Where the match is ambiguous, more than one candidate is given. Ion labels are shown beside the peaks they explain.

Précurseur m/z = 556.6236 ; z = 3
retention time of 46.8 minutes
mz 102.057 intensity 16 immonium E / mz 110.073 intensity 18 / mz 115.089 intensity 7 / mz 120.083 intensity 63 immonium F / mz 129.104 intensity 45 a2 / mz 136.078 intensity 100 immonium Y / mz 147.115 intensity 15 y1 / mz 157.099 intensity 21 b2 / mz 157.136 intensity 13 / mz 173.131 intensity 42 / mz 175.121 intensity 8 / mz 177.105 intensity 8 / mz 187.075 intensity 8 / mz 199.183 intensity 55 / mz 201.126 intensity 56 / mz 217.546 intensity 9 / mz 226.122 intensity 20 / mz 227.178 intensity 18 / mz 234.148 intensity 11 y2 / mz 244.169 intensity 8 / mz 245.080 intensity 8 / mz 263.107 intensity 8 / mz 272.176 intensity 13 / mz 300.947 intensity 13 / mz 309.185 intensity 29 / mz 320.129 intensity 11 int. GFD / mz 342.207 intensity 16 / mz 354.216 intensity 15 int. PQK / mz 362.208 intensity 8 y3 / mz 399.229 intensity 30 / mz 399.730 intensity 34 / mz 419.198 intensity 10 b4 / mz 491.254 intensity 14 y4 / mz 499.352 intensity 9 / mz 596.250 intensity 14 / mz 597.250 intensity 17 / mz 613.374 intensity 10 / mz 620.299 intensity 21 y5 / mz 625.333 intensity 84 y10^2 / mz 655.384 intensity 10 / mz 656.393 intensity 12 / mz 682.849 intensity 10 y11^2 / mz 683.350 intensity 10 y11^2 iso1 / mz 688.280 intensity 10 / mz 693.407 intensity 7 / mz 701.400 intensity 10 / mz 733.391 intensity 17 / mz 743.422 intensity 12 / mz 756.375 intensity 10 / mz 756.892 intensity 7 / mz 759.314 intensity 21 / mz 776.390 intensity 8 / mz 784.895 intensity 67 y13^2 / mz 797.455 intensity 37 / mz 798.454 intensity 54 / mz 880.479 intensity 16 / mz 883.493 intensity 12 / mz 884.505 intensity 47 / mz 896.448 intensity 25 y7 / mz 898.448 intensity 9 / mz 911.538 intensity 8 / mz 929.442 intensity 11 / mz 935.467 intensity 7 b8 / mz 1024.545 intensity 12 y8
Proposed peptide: VGFDPQKYIEEQSK
ID confidence: 99%
Mods: none | Elemental formula: C75H114N18O25 | Calculated mass: 1666.8203 Da | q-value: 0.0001 | From protein: DUF1846 domain-containing protein (BTBSAS_50129, A0A1D2LNM7) | Measured neutral mass: 1666.849 Da | Residues the ladder does not order: P5-Q6

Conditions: For digestion, trypsin was used. Fragmentation was carried out by HCD, with Q Exactive HF-X as the instrument.